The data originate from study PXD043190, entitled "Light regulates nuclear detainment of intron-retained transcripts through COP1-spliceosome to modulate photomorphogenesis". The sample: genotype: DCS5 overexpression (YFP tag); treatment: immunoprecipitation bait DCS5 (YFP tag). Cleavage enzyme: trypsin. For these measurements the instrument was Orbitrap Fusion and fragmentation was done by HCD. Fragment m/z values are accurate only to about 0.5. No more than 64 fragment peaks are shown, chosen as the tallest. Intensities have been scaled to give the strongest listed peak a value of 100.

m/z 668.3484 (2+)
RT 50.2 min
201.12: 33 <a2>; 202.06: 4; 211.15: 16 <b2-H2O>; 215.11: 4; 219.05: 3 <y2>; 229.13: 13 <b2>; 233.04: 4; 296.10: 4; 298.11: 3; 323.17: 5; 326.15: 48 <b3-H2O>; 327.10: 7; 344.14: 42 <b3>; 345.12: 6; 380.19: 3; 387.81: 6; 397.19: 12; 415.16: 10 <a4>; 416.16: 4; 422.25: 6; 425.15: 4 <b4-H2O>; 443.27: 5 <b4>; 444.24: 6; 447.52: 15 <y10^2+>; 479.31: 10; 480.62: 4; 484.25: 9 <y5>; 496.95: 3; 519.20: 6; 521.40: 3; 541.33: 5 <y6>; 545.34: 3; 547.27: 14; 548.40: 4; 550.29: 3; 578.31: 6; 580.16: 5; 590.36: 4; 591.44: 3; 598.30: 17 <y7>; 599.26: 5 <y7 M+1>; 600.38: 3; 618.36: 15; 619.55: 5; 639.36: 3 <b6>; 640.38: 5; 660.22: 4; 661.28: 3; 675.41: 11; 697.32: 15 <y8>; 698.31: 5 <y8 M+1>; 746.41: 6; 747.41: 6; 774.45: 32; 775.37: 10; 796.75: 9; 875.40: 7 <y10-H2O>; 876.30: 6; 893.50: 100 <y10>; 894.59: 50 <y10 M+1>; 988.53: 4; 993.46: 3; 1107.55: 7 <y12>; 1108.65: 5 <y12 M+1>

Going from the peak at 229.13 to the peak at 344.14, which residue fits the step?
For a gap of 115.01, the match is aspartate (D), with residue mass 115.03.

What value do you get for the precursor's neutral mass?
Take the m/z, subtract 1.00728, multiply what remains by 2, and you get 1334.682 Da.

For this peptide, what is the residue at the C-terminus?
T = threonine.

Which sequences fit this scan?
1) EVDVPVVGGHAGVT, 99%

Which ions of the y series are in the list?
y2, y5, y6, y7, y8, y10 and y12.

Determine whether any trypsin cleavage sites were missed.
None present.